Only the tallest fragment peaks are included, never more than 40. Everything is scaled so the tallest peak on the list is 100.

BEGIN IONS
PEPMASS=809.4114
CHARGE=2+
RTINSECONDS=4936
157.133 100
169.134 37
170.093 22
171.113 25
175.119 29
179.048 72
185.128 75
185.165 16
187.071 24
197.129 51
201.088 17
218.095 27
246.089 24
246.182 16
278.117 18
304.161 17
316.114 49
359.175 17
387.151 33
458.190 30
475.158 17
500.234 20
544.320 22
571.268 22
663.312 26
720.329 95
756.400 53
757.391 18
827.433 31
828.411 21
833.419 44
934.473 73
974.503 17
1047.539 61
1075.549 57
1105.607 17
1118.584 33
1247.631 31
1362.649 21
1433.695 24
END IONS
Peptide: AIADEALTLGGC(cam)EAVK
Conf.: firm, 99%
PTMs: carbamidomethylation on C12
Calculated mass: 1616.8080 Da
Cleavages seen: 10 of 15
Organism: Cupriavidus metallidurans
Precursor neutral mass: 1616.808 Da
Matched peaks: 157.133 (a2), 171.113 (LG internal), 185.128 (b2), 187.071 (AD internal), 201.088 (EA internal), 246.182 (y2), 316.114 (ADE internal), 387.151 (ADEA internal), 500.234 (b5), 571.268 (b6), 663.312 (y6), 720.329 (y7), 833.419 (y8), 934.473 (y9), 1047.539 (y10), 1118.584 (y11), 1247.631 (y12), 1362.649 (y13), 1433.695 (y14)

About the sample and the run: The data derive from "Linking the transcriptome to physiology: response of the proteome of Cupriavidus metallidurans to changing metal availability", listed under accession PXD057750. The sample was taken from Cupriavidus metallidurans CH34. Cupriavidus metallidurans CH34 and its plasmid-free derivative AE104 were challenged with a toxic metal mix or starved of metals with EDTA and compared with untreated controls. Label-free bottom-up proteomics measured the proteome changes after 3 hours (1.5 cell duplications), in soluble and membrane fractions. Enzyme used for proteolysis: trypsin. Fragmentation was carried out by HCD, with Orbitrap Exploris 480 as the instrument.